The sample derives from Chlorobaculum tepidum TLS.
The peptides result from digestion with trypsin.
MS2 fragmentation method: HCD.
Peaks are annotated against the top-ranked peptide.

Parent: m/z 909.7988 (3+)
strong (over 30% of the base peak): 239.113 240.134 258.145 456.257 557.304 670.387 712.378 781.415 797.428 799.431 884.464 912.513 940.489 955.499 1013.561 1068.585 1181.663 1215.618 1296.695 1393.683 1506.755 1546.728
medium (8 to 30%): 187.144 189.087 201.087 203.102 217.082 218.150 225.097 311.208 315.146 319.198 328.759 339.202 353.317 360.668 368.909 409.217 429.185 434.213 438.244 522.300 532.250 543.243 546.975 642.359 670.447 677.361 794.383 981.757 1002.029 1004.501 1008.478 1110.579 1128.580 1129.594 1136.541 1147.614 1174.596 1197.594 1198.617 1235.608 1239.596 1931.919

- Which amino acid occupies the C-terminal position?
  K (lysine).

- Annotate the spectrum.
  189.087 is internal SE-28; 217.082 is internal SE; 218.150 is y2; 225.097 is internal HS; 239.113 is internal TH; 240.134 is b3-18; 258.145 is b3; 319.198 is y3; 339.202 is b4-18; 409.217 is internal HSAI; 438.244 is y4-18; 456.257 is y4; 557.304 is y5; 642.359 is b7-18; 670.387 is y6; 781.415 is y7-18; 797.428 is b8; 799.431 is y7; 884.464 is b9; 912.513 is y8; 955.499 is b10; 1013.561 is y9; 1068.585 is b11; 1110.579 is y10-18; 1128.580 is y10; 1181.663 is b12; 1215.618 is y11; 1296.695 is b13; 1546.728 is y14

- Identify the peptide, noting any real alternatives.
  * LGSVFGVHSAIIDSESDTIELTHTAK | 0.99

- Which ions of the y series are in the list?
  y2, y3, y4, y5, y6, y7, y8, y9, y10, y11 and y14.

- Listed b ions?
  b3, b8, b9, b10, b11, b12 and b13.

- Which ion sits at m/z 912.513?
  The identity of the m/z 912.513 peak is y8: the last 8 residues (IELTHTAK), charge 1+.

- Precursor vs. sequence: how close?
  Theory gives m/z 909.7994; the error is then -0.6 ppm.